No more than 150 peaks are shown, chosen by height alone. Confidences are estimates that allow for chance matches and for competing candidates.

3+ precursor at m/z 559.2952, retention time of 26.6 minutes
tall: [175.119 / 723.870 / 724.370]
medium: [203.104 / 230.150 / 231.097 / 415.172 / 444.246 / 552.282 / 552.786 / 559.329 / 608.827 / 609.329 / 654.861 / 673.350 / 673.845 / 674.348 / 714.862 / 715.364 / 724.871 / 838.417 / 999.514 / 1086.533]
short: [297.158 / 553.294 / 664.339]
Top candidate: TKTEISETNRNINR [fairly confident, 90%]
Formula: C67H118N24O26 | Theoretical neutral mass: 1674.8649 Da | Explained intensity: 83% | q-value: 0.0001 | Observed mass: 1674.864 Da
Peak identities:
- 175.12: y1
- 444.25: y7++
- 552.28: y9++
- 608.83: y10++
- 673.35: y11++
- 723.87: y12++
- 230.15: b2
- 1086.53: y9-NH3
- 664.34: y11-H2O++
- 714.86: y12-H2O++
- 715.36: y12-NH3++
- 203.10: int TE-CO
- 231.10: int TE
- 552.79: y9++ isotope
- 609.33: y10++ isotope
- 724.37: y12++ isotope
- 724.87: y12++ 2nd isotope

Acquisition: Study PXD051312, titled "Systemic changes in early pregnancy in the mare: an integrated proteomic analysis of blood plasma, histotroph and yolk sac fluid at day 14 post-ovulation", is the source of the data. The sample derives from Equus caballus. The sample was digested using trypsin. The fragments were produced by HCD.